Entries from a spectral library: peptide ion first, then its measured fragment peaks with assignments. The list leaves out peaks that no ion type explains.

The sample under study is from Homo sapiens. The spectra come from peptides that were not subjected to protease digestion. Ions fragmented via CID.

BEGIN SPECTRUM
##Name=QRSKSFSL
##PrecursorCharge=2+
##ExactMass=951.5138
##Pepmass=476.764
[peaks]
[201.124,12] (y2-H2O)
[219.134,44] (y2)
[268.140,13] (b2-NH3)
[285.167,15] (b2)
[358.695,33] (b6-H2O++)
[359.191,15] (b6-NH3++)
[366.202,8] (y3)
[367.701,23] (b6++)
[372.198,8] (b3)
[402.212,100] (b7-H2O++)
[411.217,83] (b7++)
[435.222,12] (y4-H2O)
[482.282,9] (b4-H2O)
[483.266,14] (b4-NH3)
[500.294,51] (b4)
[569.315,19] (b5-H2O)
[587.326,22] (b5)
[668.361,18] (y6)
[706.399,7] (a6)
[716.386,13] (b6-H2O)
[717.369,20] (b6-NH3)
[734.395,53] (b6)
END SPECTRUM
Estimated confidence: 99%

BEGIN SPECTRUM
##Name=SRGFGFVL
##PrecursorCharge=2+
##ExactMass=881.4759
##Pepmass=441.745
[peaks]
[132.102,9] (y1)
[231.170,11] (y2)
[326.663,1] (b6++)
[367.192,11] (b7-H2O++)
[376.198,50] (b7++)
[448.230,2] (b4)
[505.250,1] (b5)
[634.309,2] (b6-H2O)
[652.320,31] (b6)
[751.389,100] (b7)
END SPECTRUM
Estimated confidence: 99%

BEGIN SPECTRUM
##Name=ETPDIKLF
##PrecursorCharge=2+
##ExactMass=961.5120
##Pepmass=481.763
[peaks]
[166.086,7] (y1)
[203.103,2] (a2)
[213.087,9] (b2-H2O)
[231.097,9] (b2)
[279.170,3] (y2)
[326.170,2] (PDI internal)
[366.718,93] (y6++)
[407.265,100] (y3)
[425.167,14] (b4-H2O)
[520.349,5] (y4)
[538.250,64] (b5-H2O)
[732.429,37] (y6)
[779.428,14] (b7-H2O)
[797.433,2] (b7)
END SPECTRUM
Estimated confidence: 98%